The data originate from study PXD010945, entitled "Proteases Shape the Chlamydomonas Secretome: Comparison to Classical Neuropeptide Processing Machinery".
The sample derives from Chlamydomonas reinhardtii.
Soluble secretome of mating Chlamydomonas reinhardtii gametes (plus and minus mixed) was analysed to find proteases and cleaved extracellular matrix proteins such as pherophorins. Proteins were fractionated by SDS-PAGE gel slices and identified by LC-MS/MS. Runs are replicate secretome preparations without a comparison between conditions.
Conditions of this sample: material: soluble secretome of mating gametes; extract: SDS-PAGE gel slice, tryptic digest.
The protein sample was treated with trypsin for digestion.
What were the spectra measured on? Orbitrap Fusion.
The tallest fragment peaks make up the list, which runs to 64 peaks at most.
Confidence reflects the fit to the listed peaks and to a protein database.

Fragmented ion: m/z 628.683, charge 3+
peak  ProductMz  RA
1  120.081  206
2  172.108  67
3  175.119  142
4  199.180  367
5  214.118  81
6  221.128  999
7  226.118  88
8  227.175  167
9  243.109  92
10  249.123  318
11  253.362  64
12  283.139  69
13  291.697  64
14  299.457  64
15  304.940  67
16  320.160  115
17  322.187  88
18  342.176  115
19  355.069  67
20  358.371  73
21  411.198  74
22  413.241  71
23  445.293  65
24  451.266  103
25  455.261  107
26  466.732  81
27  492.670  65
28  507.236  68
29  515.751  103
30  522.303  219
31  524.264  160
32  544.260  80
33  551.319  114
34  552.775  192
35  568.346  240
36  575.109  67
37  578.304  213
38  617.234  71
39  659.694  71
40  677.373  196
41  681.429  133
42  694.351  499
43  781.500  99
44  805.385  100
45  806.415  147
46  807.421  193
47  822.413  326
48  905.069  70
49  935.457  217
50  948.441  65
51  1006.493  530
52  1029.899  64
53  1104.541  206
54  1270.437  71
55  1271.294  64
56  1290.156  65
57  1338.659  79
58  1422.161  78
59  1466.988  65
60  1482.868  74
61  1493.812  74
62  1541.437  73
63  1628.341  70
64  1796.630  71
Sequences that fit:
1) IIVNQIVGPQQGDAYLR (99%)
Molecular formula: C84H138N24O25
Bond coverage: 10 of 16
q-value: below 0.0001
Stretches of unproven order: V3-Q5, P9-Q10, G12-D13, Y15-L16
Marked peaks:
ion	m/z
y1+	175.119
a2+	199.180
b2+	227.175
internal GPQ	283.139
internal VNQ	342.176
internal GPQQ	411.198
y3+	451.266
internal IVNQ	455.261
y8-H2O++	466.732
y9-NH3++	515.751
y4+	522.303
y9++	524.264
y10-NH3++	544.260
b5-NH3+	551.319
y10++	552.775
b5+	568.346
b6+	681.429
y6+	694.351
y7-NH3+	805.385
y7+	822.413
y10+	1104.541